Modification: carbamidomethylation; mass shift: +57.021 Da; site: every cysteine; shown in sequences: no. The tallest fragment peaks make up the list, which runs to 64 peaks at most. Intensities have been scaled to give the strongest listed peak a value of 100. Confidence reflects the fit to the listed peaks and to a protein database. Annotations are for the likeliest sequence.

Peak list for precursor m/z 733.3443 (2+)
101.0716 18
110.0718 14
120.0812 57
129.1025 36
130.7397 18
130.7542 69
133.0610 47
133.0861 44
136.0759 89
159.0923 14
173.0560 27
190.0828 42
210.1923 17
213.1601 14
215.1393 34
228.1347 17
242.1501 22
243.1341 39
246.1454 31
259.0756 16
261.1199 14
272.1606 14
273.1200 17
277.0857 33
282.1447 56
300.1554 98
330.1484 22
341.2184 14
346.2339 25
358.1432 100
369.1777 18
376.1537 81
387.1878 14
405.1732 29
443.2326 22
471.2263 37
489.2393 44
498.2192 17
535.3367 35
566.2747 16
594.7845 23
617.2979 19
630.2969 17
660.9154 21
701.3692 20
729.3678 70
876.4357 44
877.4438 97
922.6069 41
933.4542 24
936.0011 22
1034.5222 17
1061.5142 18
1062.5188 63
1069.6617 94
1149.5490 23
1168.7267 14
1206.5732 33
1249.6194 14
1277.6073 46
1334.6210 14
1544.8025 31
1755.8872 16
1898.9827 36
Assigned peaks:
- y1, 133.0610
- y2, 190.0828
- y3, 261.1199
- y5, 405.1732
- b5, 630.2969
- b6, 729.3678
- b7, 876.4357
- b8, 933.4542
- b9, 1061.5142
- y2-17, 173.0560
- a6, 701.3692
- immonium Q, 101.0716
- immonium F, 120.0812
Proposed sequence: RPDNFVFGQSGAGN (0.99)
Theoretical neutral mass: 1464.6746 Da
Precursor error: -0.4 ppm
Share of listed intensity explained: 20%
Observed mass: 1464.674 Da

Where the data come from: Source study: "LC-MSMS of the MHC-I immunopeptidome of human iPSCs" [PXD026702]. The origin of the sample is Homo sapiens. The study profiles MHC class I-presented peptides of human induced pluripotent stem cells to find pluripotency-associated peptides that could serve as shared tumor-specific antigens. Three iPSC lines were analysed either untreated or after interferon gamma treatment to raise MHC-I levels, each in two technical injections. Conditions of this sample: strain: Fibro-iPSC; material: cells; treatment: untreated; extract: MHC class I immunoprecipitation (W6/32). Protease digestion: not performed. MS used: Q Exactive HF.